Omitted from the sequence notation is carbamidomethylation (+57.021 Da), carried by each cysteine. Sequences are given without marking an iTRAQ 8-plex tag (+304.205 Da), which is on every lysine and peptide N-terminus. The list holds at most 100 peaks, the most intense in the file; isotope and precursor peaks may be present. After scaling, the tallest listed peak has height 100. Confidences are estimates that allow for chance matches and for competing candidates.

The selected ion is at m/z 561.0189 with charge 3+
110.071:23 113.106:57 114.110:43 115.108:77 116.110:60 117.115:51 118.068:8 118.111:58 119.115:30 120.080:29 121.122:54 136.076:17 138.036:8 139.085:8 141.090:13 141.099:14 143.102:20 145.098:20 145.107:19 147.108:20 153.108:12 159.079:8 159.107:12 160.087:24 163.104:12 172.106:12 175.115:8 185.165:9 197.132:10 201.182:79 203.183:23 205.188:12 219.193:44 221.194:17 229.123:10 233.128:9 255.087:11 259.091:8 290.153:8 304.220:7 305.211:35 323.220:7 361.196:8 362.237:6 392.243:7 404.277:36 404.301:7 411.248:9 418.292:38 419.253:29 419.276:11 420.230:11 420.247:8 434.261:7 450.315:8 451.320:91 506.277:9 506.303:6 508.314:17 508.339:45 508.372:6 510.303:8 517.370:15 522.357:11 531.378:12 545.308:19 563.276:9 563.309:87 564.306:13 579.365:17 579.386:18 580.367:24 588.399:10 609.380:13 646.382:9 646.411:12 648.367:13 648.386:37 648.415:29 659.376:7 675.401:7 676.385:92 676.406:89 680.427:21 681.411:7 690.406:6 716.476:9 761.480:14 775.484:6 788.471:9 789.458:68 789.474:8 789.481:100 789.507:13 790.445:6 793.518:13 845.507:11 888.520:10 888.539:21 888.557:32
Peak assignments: 789.481: b5 | 676.385: b4 | 451.320: y1 | 563.309: b3 | 115.108: reporter ion | 116.110: reporter ion | 118.111: reporter ion | 113.106: reporter ion | 121.122: reporter ion | 117.115: reporter ion | 508.339: y2 | 114.110: reporter ion | 305.211: intact tag | 119.115: reporter ion | 419.253: b1 | 888.539: b6 | 680.427: y4 | 545.308: b3-H2O | 579.386: y3 | 761.480: a5 | 793.518: y5 | 659.376: b4-NH3
Peptide call: NSGLLVLTAGK
Chance of being right: 99%
Close rivals: none
Modifications: only the fixed ones
Elemental formula: C61[13C]14H133N19[15N]2O21
Monoisotopic mass: 1680.0395 Da
Share of listed intensity explained: 45%
Bond coverage: 9 of 10
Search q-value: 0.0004

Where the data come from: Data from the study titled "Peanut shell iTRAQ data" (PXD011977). Species of origin: Arachis hypogaea. Experimental condition: run type: fraction series; material: shell; extract: high-pH reversed-phase peptide fraction; itraq channels: mixed treatment conditions. The peptides result from digestion with trypsin. Recorded on TripleTOF 5600.